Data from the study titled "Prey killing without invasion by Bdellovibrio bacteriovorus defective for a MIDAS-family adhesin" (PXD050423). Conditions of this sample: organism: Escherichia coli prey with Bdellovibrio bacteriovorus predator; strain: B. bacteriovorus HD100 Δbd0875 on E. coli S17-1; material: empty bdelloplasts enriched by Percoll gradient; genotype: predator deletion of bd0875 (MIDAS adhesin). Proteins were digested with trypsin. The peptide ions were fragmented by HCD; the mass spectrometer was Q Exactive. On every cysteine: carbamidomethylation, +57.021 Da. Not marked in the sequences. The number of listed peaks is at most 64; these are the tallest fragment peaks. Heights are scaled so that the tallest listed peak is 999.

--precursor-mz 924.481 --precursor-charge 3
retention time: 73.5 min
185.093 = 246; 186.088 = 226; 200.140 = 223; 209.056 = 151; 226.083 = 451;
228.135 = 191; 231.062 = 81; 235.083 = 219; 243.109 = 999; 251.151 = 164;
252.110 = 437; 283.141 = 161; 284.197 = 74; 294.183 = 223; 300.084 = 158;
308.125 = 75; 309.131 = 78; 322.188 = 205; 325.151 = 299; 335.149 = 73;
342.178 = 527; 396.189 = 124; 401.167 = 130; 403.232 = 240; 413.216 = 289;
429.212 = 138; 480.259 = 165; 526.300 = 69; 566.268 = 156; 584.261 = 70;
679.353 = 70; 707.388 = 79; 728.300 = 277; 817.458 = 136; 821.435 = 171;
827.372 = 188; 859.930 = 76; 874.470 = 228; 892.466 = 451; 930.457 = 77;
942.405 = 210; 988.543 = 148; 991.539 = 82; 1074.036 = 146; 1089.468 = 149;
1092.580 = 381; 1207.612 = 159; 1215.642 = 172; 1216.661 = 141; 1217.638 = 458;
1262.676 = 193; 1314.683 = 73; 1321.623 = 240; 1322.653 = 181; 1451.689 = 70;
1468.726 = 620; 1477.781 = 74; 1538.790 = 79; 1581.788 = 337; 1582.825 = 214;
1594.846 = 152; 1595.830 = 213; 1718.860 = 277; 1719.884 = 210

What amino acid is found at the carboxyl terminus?
R, arginine.

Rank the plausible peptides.
NQVALVSQNVHLFNDTVANNIAYAR (0.99)

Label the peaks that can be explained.
m/z 243.109: b2
m/z 1468.726: y13
m/z 342.178: b3
m/z 892.466: y8
m/z 226.083: b2-NH3
m/z 1092.580: y10
m/z 1581.788: y14
m/z 325.151: b3-NH3
m/z 413.216: b4
m/z 1718.860: y15
m/z 186.088: AN internal
m/z 200.140: QV-CO internal
m/z 228.135: QV internal
m/z 1215.642: y22²⁺
m/z 821.435: y7
m/z 480.259: y4
m/z 251.151: HL internal
m/z 1207.612: y11
m/z 1074.036: y19²⁺
m/z 429.212: VSQN internal
m/z 396.189: b4-NH3
m/z 991.539: y9
m/z 707.388: y6
m/z 859.930: y15²⁺
m/z 284.197: VAL internal
m/z 1451.689: y13-NH3
m/z 526.300: b5
Looks chimeric with: NHGFQFQLGSVIDIDR (2+), giving b2 252.110, b3 309.131, y3 403.232, b5 584.261, y8 874.470, y11 1262.676